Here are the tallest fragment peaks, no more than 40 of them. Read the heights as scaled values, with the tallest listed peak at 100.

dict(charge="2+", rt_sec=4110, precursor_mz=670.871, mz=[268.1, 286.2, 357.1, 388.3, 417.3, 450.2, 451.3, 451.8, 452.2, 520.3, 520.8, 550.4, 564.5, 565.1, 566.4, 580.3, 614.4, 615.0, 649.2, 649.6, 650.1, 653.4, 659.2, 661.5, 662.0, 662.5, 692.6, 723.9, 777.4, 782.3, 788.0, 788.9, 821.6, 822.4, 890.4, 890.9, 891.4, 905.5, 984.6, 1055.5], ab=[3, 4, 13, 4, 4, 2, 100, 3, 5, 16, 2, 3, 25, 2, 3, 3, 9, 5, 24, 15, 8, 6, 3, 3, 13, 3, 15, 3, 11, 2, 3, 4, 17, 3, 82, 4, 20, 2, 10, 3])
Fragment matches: 451.3 (y1), 564.5 (y2), 692.6 (y3), 821.6 (y4), 984.6 (y5), 1055.5 (y6), 614.4 (y8^2), 286.2 (b3), 357.1 (b4), 520.3 (b5), 649.2 (b6), 777.4 (b7), 890.4 (b8), 268.1 (b3-H2O), 662.0 (parent-H2O^2), 822.4 (y4 iso1)
Best hit: [Acetyl]-ATAAYEQLK[TMTpro] - 0.99
Elemental formula: C54[13C]7H98N12[15N]2O19; Backbone bonds with an ion: 7 of 8; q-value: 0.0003; Stretches of unproven order: T2-A3

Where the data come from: Sampled organism(s): Homo sapiens. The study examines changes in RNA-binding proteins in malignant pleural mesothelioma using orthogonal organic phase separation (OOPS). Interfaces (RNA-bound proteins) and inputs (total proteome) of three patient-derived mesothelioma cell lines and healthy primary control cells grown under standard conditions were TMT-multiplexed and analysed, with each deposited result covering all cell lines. Digestion of the proteins employed trypsin. Note that the data were acquired on Orbitrap Fusion Lumos with CID fragmentation. Fragment masses are of low resolution, good to about 0.5 m/z.